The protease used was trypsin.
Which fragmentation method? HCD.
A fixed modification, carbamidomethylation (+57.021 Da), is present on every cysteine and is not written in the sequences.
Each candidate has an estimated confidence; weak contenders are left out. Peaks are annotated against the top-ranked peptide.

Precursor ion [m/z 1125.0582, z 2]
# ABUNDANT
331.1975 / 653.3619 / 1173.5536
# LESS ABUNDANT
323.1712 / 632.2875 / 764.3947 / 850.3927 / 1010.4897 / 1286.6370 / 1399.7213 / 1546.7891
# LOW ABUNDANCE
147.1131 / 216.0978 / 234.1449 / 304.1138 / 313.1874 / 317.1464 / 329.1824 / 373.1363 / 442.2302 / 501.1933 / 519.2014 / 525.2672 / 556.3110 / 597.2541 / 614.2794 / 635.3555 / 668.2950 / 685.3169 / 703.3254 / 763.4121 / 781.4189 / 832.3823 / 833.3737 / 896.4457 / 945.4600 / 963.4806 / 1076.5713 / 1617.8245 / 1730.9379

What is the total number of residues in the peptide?
Residues: 20.

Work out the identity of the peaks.
147.11 -> y1 +K; 234.14 -> y2 +S; 331.20 -> y3 +P; 556.31 -> y5 +PQ; 653.36 -> y6 +P; 781.42 -> y7 +Q; 896.45 -> y8 +D; 1010.49 -> y9 +N; 1173.55 -> y10 +Y; 1286.64 -> y11 +L; 1399.72 -> y12 +L; 1546.79 -> y13 +F; 1617.82 -> y14 +A; 304.11 -> b3 +SN(+0.98)T; 519.20 -> b5 +SQ; 632.29 -> b6 +L; 703.33 -> b7 +A; 850.39 -> b8 +F; 963.48 -> b9 +L; 1076.57 -> b10 +L; 313.19 -> y3-H2O; 442.23 -> y4-NH3; 635.36 -> y6-H2O; 763.41 -> y7-H2O; 764.39 -> y7-NH3; 373.14 -> b4-H2O; 501.19 -> b5-H2O; 614.28 -> b6-H2O; 685.32 -> b7-H2O; 832.38 -> b8-H2O; 833.37 -> b8-NH3; 945.46 -> b9-H2O; 216.10 -> internal SQ; 317.15 -> internal TSQ; 323.17 -> internal QPP; 329.18 -> internal SQL

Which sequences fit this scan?
SN(+0.98)TSQLAFLLYNDQPPQPSK
Match confidence: 0.99

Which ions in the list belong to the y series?
y1, y2, y3, y5, y6, y7, y8, y9, y10, y11, y12, y13 and y14.

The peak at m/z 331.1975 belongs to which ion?
You are looking at y3 at m/z 331.1975, which corresponds to the last 3 residues (PSK), charge 1+.